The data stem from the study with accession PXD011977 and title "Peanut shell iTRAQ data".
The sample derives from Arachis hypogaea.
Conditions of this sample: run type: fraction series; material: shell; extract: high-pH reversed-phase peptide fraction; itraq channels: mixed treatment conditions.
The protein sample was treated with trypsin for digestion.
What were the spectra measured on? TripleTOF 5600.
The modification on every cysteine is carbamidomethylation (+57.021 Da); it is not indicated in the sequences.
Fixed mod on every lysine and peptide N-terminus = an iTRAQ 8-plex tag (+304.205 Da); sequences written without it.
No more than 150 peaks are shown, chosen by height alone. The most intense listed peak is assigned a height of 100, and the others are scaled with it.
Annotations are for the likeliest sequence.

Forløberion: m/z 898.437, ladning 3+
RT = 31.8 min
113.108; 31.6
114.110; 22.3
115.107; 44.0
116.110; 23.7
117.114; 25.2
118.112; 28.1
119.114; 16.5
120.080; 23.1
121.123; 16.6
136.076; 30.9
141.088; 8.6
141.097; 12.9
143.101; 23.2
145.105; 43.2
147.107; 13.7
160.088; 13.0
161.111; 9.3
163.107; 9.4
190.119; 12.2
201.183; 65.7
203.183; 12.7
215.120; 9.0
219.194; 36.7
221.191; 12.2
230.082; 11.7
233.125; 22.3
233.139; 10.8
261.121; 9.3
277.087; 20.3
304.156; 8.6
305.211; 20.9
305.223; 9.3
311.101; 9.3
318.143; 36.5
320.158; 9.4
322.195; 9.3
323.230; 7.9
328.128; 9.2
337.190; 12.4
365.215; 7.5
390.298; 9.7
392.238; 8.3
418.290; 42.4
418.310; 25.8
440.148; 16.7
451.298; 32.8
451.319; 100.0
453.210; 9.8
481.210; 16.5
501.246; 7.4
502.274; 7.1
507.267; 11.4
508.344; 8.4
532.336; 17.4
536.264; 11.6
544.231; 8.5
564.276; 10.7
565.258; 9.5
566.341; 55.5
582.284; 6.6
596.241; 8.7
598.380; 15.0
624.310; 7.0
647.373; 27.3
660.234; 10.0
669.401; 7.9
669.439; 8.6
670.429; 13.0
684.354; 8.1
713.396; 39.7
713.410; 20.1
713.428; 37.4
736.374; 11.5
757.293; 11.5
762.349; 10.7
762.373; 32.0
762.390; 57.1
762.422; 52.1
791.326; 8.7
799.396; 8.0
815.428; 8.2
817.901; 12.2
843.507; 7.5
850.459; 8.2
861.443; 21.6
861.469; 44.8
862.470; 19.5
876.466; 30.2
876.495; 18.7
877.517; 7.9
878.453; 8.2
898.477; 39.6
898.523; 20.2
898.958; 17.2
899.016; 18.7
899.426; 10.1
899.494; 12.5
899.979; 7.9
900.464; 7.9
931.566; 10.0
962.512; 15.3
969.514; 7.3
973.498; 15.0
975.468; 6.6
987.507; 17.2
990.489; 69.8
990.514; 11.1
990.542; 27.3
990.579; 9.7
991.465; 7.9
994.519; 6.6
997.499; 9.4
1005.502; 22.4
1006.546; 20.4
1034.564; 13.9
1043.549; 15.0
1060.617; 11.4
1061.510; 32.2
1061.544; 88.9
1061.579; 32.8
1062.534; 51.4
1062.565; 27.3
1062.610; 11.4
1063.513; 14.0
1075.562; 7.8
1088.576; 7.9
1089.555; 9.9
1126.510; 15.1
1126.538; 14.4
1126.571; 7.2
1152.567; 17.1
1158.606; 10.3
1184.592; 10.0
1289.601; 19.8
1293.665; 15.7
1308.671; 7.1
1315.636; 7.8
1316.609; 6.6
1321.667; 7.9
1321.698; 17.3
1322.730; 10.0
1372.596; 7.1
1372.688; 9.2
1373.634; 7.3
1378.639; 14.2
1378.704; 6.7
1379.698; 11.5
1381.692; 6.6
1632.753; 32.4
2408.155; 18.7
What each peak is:
y1: 451.32
y2: 566.34
y3: 713.41
y4: 876.47
y5: 1005.50
y6: 1152.57
y7: 1315.64
y10: 1632.75
b1: 418.29
b2: 532.34
b3: 647.37
b4: 762.39
b5: 861.47
b6: 990.51
b7: 1061.54
b8: 1158.61
b9: 1321.67
b10: 1378.70
y5-H2O: 987.51
b7-H2O: 1043.55
a1: 390.30
a6: 962.51
a9: 1293.67
PYG internal: 318.14
YM[Oxidation]E internal: 440.15
PYGY internal: 481.21
immonium Y: 136.08
whole tag: 305.21
tag reporter: 113.11
tag reporter: 114.11
tag reporter: 115.11
tag reporter: 116.11
tag reporter: 117.11
tag reporter: 118.11
tag reporter: 119.11
tag reporter: 121.12
b5 13C: 862.47
Proposed peptides:
1. INDDVEAPYGYM[Oxidation]EYFDK	0.50
2. LNDDVEAPYGYM[Oxidation]EYFDK	0.50
Precursor neutral mass: 2692.289 Da